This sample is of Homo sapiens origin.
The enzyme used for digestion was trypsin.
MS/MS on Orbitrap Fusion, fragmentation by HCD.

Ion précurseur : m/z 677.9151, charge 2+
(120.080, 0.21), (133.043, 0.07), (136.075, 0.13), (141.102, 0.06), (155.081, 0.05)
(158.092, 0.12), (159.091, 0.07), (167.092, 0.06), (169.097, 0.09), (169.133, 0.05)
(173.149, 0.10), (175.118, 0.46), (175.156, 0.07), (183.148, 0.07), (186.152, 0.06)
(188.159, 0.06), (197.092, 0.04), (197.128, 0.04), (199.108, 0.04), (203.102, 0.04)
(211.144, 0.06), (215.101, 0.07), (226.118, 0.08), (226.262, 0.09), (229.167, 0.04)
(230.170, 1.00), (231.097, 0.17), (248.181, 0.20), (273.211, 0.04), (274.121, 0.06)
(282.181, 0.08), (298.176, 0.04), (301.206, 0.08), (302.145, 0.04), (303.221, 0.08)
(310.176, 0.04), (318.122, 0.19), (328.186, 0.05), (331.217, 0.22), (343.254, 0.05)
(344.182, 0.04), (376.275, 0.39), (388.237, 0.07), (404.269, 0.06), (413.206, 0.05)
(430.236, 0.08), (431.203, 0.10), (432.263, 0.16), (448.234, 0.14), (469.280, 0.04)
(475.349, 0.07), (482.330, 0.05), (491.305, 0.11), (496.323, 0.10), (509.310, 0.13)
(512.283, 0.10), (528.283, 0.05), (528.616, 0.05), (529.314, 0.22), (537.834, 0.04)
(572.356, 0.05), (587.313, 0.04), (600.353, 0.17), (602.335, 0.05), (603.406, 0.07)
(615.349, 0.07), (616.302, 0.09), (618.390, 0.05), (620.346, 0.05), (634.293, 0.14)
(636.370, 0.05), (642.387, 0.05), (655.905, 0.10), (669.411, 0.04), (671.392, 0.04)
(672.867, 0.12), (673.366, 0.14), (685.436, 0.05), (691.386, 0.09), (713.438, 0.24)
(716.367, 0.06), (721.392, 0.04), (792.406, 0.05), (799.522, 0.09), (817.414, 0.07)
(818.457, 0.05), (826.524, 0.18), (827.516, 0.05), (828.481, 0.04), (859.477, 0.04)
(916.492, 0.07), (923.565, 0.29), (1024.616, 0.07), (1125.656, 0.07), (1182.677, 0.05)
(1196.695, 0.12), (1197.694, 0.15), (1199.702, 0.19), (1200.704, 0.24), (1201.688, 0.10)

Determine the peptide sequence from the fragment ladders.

Precursor at m/z 677.9151 and 2+, hence neutral mass 1353.816 Da.

y ions read from the C-terminal end; the starting point is water plus a proton (19.018):
y1 175.118: +156.100 = R
y ion 642.387: +467.269 = an unassigned stretch
y ion 1024.616: +382.229 = an unassigned stretch
The whole peptide (MH+) lies 330.21 above the last y ion, matching T with the terminal +229.16

b series from the N-terminal end, starting value H+ (1.007):
b1 331.217: +330.210 = T with the terminal +229.16
b2 432.263: +101.046 = T
b3 529.314: +97.051 = P
b4 600.353: +71.039 = A
b5 713.438: +113.085 = L/I
b6 826.524: +113.086 = L/I
b7 923.565: +97.041 = P

Between the cleavages of b 923.565 and y 175.118, by the precursor mass: 257.15 = a gap that fits R + T (order open)

Sequence with mass gaps: (+229.16)-TTPALLP<gap 257.15>R. Read L as L or I.

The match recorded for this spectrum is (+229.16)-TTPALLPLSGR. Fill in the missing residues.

Gap 257.15 -> LSG (257.138)
The whole peptide comes to 1353.818 Da, against 1353.816 measured.

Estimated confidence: 99%
Peak labels: 158.092 y1-NH3, 175.118 y1, 230.170 whole tag, 282.181 int(PAL), 298.176 int(PLS), 302.145 y3-NH3, 303.221 a1, 331.217 b1, 404.269 a2, 432.263 b2, 512.283 y5-NH3, 529.314 b3, 572.356 a4, 600.353 b4, 642.387 y6, 669.411 p-NH3++, 713.438 b5, 826.524 b6, 923.565 b7, 1024.616 y10